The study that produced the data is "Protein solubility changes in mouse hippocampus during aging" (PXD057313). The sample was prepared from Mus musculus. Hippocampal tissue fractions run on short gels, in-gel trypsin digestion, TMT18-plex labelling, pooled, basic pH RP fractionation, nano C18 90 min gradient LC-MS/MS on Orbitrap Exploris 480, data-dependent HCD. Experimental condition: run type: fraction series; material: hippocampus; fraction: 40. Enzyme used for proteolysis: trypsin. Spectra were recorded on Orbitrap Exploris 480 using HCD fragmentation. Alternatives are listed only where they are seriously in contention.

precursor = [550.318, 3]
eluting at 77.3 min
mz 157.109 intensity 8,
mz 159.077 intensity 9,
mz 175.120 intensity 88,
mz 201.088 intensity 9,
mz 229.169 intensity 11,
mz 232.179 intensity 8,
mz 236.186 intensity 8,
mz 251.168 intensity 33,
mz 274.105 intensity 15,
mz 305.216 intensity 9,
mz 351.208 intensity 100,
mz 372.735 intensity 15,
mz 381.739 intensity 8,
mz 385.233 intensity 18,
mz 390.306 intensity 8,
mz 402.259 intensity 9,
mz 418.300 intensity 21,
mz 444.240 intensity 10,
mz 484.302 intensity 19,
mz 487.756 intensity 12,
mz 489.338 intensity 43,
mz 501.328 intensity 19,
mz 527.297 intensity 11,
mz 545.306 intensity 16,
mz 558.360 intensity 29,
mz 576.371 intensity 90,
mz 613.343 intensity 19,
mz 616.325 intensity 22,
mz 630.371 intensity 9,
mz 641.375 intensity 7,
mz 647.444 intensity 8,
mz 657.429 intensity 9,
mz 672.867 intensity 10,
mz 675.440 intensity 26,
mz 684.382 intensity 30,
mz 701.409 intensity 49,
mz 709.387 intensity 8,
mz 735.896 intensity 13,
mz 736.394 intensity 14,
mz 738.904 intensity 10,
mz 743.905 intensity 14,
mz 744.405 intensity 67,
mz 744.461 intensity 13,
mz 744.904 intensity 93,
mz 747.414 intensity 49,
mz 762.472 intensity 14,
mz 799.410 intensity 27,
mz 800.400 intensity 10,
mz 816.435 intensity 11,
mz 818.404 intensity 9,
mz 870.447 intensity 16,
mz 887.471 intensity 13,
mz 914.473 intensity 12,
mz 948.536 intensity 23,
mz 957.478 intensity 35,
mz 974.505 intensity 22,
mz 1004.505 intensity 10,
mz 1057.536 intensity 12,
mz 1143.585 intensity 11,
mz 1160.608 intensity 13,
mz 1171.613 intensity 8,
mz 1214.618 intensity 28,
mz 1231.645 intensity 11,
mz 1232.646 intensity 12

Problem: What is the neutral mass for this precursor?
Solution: M = (m/z − 1.00728) × 3 = 1647.932 Da.

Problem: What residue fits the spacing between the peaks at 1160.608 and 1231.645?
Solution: The match is alanine (A): gap 71.037, residue mass 71.037.

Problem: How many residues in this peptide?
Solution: Residues: 13.

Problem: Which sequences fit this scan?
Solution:
- (+304.21)-LASVSADAEVARR | 99%

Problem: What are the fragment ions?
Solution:
| m/z | ion |
|---|---|
| 157.109 | y1-H2O |
| 159.077 | internal AS |
| 175.120 | y1 |
| 201.088 | internal AE |
| 251.168 | y4^2 |
| 274.105 | internal SAD |
| 305.216 | cleaved tag |
| 351.208 | y6^2 |
| 385.233 | y3-NH3 |
| 390.306 | a1 |
| 402.259 | y3 |
| 418.300 | b1 |
| 444.240 | y8^2 |
| 484.302 | y4-NH3 |
| 487.756 | y9^2 |
| 489.338 | b2 |
| 501.328 | y4 |
| 558.360 | b3-H2O |
| 576.371 | b3 |
| 613.343 | y5-NH3 |
| 616.325 | y12^2 |
| 630.371 | y5 |
| 647.444 | a4 |
| 657.429 | b4-H2O |
| 675.440 | b4 |
| 684.382 | y6-NH3 |
| 701.409 | y6 |
| 744.461 | b5-H2O |
| 762.472 | b5 |
| 799.410 | y7-NH3 |
| 816.435 | y7 |
| 870.447 | y8-NH3 |
| 887.471 | y8 |
| 948.536 | b7 |
| 957.478 | y9-NH3 |
| 974.505 | y9 |
| 1143.585 | y11-NH3 |
| 1160.608 | y11 |
| 1214.618 | y12-NH3 |
| 1231.645 | y12 |
| 1232.646 | y12 iso1 |

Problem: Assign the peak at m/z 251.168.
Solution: The annotation at m/z 251.168 is y4^2, which stands for the last 4 residues (VARR), charge 2+.

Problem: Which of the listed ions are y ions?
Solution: y1, y3, y4, y5, y6, y7, y8, y9, y11 and y12.